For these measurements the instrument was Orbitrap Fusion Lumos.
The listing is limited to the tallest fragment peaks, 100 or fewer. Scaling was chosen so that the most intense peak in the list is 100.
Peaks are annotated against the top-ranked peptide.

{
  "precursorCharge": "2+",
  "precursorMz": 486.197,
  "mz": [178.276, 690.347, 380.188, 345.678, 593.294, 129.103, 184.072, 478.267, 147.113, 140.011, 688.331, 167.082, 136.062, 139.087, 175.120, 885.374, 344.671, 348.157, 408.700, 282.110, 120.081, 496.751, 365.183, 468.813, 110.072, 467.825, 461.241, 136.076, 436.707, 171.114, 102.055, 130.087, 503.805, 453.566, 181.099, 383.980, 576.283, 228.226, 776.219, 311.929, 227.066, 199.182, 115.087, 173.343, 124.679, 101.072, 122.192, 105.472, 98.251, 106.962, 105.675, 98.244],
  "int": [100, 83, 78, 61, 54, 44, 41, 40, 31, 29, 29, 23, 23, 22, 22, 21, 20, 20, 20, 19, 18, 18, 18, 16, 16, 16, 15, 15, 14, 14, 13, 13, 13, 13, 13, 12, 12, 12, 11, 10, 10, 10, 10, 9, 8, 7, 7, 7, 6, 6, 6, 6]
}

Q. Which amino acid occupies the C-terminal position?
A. That is arginine (R).

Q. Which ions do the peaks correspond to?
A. {"175.120": "y1", "690.347": "y5", "345.678": "y5 2+", "380.188": "y6-H3PO4 2+", "408.700": "y7-H3PO4 2+", "184.072": "b3-H3PO4", "101.072": "imm(Q)"}

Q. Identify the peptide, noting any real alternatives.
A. GGS(ph)C(cam)AQRR
Conf.: confident

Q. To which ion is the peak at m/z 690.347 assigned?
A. m/z 690.347 corresponds to y5, i.e. the last 5 residues (CAQRR), charge 1+.

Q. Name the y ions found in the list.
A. y1 and y5.